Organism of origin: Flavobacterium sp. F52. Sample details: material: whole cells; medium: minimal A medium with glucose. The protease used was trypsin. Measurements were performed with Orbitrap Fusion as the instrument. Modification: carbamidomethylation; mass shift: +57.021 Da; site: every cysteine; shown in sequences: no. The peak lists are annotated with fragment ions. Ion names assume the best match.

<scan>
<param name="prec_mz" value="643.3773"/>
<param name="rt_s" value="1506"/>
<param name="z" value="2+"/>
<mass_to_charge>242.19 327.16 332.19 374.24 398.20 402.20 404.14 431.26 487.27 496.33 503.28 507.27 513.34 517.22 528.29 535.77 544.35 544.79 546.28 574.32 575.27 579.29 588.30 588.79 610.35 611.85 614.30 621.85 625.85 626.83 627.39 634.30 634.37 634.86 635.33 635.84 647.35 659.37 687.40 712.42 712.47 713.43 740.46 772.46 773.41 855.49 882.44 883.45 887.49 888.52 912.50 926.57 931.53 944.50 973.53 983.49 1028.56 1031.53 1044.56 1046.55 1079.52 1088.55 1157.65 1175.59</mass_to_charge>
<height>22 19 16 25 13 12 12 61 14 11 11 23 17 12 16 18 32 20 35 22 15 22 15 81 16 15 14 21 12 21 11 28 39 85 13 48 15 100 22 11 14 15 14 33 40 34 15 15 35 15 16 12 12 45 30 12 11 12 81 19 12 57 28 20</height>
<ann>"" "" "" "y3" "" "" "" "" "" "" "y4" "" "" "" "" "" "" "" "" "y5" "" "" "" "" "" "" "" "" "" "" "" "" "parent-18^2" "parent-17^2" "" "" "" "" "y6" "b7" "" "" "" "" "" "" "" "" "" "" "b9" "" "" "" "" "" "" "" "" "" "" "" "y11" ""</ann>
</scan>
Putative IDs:
1. KAAQSIIAELNK [0.90]
Chemical formula: C56H100N16O18
Calculated monoisotopic mass: 1284.7402 Da
Mass error: -0.1 ppm
Cleavages seen: 5 of 11